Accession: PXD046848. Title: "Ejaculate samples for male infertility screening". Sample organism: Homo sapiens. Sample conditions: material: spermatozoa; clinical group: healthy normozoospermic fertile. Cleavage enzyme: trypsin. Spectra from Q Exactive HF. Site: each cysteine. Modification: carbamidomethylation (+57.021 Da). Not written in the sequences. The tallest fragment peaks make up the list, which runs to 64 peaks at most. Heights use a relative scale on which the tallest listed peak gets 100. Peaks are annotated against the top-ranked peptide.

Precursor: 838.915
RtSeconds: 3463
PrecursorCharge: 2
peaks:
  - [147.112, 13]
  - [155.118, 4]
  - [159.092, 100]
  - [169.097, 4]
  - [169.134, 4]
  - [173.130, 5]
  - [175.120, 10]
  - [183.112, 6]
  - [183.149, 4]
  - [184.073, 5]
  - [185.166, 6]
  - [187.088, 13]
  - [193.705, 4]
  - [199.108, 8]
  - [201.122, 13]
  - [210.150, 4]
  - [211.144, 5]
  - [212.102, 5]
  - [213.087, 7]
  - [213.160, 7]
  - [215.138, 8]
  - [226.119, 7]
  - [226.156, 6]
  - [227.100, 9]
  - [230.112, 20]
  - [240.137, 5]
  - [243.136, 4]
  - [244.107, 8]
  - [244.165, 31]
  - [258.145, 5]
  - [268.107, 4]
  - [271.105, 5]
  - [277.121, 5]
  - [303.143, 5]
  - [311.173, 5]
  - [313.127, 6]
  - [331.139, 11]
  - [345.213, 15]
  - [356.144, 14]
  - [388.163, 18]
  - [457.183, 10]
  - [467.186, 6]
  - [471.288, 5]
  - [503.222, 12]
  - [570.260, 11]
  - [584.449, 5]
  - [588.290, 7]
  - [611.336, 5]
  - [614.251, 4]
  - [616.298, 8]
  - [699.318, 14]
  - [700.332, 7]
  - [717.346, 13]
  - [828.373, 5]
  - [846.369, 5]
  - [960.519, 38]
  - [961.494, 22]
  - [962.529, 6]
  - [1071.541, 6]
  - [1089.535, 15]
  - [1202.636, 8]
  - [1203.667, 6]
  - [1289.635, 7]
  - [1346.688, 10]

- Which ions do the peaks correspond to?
  147.11,y1 +K
244.17,y2 +P
345.21,y3 +T
960.52,y8
1089.54,y9 +E
1202.64,y10 +I
1346.69,y12 +GS
331.14,b3 +SGW
388.16,b4 +G
226.16,y2-H2O
1071.54,y9-H2O
313.13,b3-H2O
457.18,b5-H2O
570.26,b6-H2O
699.32,b7-H2O
303.14,a3
173.13,int SI-CO
183.11,int SI-H2O
199.11,int TP
201.12,int SI
215.14,int LT
227.10,int EP
240.14,int GSI-H2O
243.14,int IE
244.11,int GW
258.15,int GSI
277.12,int EF
356.14,int EPE
616.30,int PEEFL
717.35,int PEEFLT
159.09,imm. W

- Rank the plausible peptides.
  * SGWGSIEPEEFLTPK (0.99)

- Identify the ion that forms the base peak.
  The peak at m/z 159.092 is imm. W: the immonium ion of tryptophan.

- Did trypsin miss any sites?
  Zero missed sites.

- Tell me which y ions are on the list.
  y1, y2, y3, y8, y9, y10 and y12.

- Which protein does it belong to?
  Prostate-specific antigen (KLK3, P07288), residues 155 to 169.